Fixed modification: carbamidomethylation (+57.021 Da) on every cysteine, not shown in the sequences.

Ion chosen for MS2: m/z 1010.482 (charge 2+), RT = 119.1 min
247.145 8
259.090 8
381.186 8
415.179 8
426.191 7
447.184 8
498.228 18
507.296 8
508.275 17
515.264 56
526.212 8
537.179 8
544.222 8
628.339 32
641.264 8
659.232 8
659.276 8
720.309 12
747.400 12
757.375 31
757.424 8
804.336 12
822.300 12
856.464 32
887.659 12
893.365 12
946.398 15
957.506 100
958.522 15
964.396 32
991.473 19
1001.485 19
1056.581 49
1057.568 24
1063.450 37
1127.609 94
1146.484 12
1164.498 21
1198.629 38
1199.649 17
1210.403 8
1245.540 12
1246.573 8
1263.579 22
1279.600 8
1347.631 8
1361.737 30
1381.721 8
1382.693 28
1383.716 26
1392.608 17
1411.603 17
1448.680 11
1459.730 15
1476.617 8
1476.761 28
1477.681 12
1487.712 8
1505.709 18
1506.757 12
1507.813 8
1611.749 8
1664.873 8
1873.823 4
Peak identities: y5 515.264 | y6 +L 628.339 | y7 +Q[Deamidated] 757.375 | y8 +V 856.464 | y9 +T 957.506 | y10 +V 1056.581 | y11 +A 1127.609 | y12 +A 1198.629 | y13 +Y 1361.737 | y14 +D 1476.761 | b2 +EE 259.090 | b5 +DGI 544.222 | b6 +D 659.232 | b7 +Y 822.300 | b8 +A 893.365 | b9 +A 964.396 | b10 +V 1063.450 | b11 +T 1164.498 | b12 +V 1263.579 | b13 +Q[Deamidated] 1392.608 | b14 +L 1505.709 | y5-NH3 498.228 | y14-NH3 1459.730 | y18-NH3 1873.823 | b5-H2O 526.212 | b6-H2O 641.264 | b7-H2O 804.336 | b9-H2O 946.398 | b11-H2O 1146.484 | b12-H2O 1245.540 | b14-H2O 1487.712 | parent-H2O^2 1001.485 | EDGI internal 415.179 | y9 M+1 958.522 | y10 M+1 1057.568 | y12 M+1 1199.649
Interpretation: EEDGIDYAAVTVQ[Deamidated]LPGGER
Probability: 99%
Chemical formula: C86H134N22O34
Calculated monoisotopic mass: 2018.9433 Da
Matched intensity: 73%
Backbone bonds with an ion: 11 of 18
Precursor neutral mass: 2018.949 Da

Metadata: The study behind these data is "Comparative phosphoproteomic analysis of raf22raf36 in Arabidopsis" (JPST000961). The sample material stems from Arabidopsis thaliana. Cleaved with trypsin. These spectra were measured on TripleTOF 5600.